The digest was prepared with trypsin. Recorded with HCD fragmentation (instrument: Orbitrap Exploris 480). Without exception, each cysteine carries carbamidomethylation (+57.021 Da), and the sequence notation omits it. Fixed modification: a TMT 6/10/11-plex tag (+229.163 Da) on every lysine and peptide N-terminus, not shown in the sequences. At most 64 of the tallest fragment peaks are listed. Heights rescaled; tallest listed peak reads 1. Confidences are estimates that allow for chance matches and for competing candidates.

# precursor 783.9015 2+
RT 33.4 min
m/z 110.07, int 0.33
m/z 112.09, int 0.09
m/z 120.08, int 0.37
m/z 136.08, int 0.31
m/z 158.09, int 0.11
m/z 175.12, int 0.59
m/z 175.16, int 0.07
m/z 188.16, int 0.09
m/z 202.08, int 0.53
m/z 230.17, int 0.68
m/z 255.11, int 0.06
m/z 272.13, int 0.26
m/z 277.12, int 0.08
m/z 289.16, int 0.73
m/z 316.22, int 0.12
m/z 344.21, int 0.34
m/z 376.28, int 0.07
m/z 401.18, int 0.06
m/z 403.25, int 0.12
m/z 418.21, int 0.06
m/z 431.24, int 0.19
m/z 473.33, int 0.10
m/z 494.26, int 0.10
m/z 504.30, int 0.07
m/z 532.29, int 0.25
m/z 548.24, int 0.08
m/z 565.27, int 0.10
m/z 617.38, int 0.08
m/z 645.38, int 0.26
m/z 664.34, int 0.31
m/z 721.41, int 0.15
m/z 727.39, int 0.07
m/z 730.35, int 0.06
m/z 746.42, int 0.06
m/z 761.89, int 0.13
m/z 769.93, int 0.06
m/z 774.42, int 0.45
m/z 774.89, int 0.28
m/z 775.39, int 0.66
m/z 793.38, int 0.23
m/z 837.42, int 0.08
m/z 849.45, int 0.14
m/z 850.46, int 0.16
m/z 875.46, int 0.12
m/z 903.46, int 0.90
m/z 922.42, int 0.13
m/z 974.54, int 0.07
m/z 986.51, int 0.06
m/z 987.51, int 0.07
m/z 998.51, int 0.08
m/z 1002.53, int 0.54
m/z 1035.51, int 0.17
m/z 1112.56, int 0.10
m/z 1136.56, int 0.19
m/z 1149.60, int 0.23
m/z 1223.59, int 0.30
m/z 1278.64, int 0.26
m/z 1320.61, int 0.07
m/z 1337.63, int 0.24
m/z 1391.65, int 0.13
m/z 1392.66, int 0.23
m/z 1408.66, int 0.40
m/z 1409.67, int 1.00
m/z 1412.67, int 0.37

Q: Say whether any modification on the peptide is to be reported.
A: No.

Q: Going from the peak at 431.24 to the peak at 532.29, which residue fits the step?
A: Measured gap 101.05 versus residue mass 101.05: a match to threonine (T).

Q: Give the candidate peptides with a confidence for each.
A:
1) NSTLEEVFENR 99%

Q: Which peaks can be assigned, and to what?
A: 112.09 = R-NH3 immonium; 120.08 = F immonium; 158.09 = y1-NH3; 175.12 = y1; 230.17 = whole tag; 272.13 = y2-NH3; 277.12 = internal FE; 289.16 = y2; 316.22 = a1; 344.21 = b1; 401.18 = y3-NH3; 403.25 = a2; 418.21 = y3; 431.24 = b2; 504.30 = a3; 532.29 = b3; 548.24 = y4-NH3; 565.27 = y4; 617.38 = a4; 645.38 = b4; 664.34 = y5; 746.42 = a5; 774.42 = b5; 774.89 = precursor-H2O++; 775.39 = precursor-NH3++; 793.38 = y6; 875.46 = a6; 903.46 = b6; 922.42 = y7; 974.54 = a7; 1002.53 = b7; 1035.51 = y8; 1136.56 = y9; 1149.60 = b8; 1223.59 = y10; 1278.64 = b9